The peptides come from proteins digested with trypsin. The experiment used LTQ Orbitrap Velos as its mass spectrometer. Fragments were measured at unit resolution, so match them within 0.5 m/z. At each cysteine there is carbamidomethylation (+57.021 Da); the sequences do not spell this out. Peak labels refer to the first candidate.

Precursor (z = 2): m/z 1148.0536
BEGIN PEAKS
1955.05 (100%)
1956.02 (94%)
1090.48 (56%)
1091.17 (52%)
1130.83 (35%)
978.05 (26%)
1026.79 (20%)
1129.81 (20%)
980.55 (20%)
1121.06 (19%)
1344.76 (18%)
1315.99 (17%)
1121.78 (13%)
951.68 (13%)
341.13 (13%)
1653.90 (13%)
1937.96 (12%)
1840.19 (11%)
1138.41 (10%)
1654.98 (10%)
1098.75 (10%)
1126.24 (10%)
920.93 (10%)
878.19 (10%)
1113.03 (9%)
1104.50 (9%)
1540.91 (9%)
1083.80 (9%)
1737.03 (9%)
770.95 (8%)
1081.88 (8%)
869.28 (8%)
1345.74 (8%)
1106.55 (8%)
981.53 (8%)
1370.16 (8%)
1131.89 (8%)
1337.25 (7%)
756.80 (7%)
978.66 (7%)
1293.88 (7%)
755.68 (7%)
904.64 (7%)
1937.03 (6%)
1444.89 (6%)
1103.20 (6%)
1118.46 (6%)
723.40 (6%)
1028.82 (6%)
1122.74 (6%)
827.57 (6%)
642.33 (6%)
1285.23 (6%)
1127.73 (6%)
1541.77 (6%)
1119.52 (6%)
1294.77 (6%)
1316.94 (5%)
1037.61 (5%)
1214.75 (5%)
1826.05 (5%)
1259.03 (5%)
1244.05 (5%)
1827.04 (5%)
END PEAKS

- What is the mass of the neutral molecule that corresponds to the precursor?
  Computed: 2294.093 Da. Method: (m/z − 1.00728) × 2.

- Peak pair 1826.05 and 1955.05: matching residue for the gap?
  The step is 129.00; glutamate (E) has residue mass 129.04 and matches it.

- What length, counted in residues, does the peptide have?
  The peptide has 19 residues.

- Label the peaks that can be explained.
  y6 642.33 | y7 +L 755.68 | y9 +PV 951.68 | y10 +F 1098.75 | y12 +GC 1315.99 | y13 +E 1444.89 | y18(2+) 1090.48 | b5 723.40 | b7 +QE 980.55 | b8 +G 1037.61 | b10 +CF 1344.76 | b12 +PV 1540.91 | b12(2+) 770.95 | b13 +L 1653.90 | b13(2+) 827.57 | b14(2+) +T 878.19 | b15 +A 1826.05 | b16 +E 1955.05 | b16(2+) 978.05 | b17(2+) +P 1026.79 | y18-18(2+) 1081.88 | b14-18 1737.03 | b16-18 1937.03 | b16-17 1937.96 | b7+i 981.53 | y12+i 1316.94 | b10+i 1345.74 | b12+i 1541.77 | b13+i 1654.98 | b15+i 1827.04 | b16+i 1956.02

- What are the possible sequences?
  {"DRQWHQEGCFPVLTAEPPK": "99%"}

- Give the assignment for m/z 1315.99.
  The peak at m/z 1315.99 comes from y12, that is, the last 12 residues (GCFPVLTAEPPK), charge 1+.

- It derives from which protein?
  Beta-crystallin B1 (Crybb1, Q9WVJ5), residues 232 to 250.

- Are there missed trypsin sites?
  Missed after R2; count 1.

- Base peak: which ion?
  Peak at m/z 1955.05, assigned b16: the first 16 residues (DRQWHQEGCFPVLTAE), charge 1+.